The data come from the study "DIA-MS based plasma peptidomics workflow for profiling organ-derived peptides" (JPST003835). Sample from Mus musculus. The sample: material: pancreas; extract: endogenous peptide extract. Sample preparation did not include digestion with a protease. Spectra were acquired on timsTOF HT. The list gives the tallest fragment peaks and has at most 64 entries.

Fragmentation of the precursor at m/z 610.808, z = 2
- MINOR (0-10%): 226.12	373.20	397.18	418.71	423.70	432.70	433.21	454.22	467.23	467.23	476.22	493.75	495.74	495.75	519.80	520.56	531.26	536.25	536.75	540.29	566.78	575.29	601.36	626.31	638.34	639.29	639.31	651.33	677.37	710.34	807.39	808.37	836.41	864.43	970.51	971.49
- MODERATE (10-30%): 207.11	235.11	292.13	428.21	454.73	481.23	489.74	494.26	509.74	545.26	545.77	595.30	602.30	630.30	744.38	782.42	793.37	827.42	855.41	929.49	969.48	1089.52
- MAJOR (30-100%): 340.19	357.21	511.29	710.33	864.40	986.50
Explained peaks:
357.21: y3
511.29: y5
626.31: y6
782.42: y7
929.49: y8
986.50: y9
493.75: y9++
575.29: y10++
235.11: b2
292.13: b3
595.30: b5
710.33: b6
807.39: b7
864.40: b8
432.70: b8++
481.23: b9++
1089.52: b10
545.26: b10++
340.19: y3-NH3
494.26: y5-NH3
969.48: y9-NH3
566.78: y10-NH3++
423.70: b8-H2O++
536.25: b10-H2O++
536.75: b10-NH3++
207.11: a2
602.30: parent-NH3++
226.12: internal PQ
476.22: internal GFRD
Suggested sequence: AYGFRDPGPQL
Confidence: 99%
Intensity explained: 66%; Observed mass: 1219.601 Da; Residues the ladder does not order: none